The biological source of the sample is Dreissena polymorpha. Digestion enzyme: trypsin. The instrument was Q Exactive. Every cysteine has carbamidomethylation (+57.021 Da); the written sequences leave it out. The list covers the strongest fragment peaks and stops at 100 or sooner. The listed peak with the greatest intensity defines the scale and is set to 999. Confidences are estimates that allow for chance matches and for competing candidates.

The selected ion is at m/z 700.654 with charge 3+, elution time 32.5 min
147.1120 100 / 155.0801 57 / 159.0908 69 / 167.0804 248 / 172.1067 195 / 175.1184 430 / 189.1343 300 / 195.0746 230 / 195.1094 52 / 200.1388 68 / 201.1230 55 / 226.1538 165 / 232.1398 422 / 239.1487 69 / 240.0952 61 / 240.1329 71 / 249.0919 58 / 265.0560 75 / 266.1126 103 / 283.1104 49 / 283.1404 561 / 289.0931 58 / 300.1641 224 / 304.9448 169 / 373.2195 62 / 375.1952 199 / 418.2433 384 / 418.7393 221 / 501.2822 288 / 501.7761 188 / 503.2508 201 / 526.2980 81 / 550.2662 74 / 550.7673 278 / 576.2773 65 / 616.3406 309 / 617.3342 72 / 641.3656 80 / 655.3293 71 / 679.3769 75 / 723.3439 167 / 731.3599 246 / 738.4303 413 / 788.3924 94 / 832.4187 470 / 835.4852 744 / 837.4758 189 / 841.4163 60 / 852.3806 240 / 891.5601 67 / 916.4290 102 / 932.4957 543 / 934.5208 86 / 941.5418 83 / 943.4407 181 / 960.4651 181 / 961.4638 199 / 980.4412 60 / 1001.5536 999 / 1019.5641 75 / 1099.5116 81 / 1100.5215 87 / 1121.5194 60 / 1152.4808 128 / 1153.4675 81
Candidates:
1. KATM(ox)QFEQCQTDLQAER | 99%
PTMs: oxidation on M4 | Theoretical neutral mass: 2098.9412 Da | Share of listed intensity explained: 27% | Protein: Myosin motor domain-containing protein (DPMN_026642, A0A9D4RDQ0) | Protein positions: 1654-1670 | Taxon: Dreissena polymorpha | Measured neutral mass: 2098.940 Da | Residues whose order the peaks leave open: K1-A2, T3-Q5, A15-E16
Peak labels: y1 (175.1184), b2 (200.1388), y5-NH3++ (300.1641), y3 (375.1952), y4 (503.2508), b5 (576.2773), y5 (616.3406), b6 (723.3439), y6 (731.3599), b7-CH4SO (788.3924), y7 (832.4187), b7 (852.3806), y8-NH3 (943.4407), y8 (960.4651), y8 isotope (961.4638), b8 (980.4412)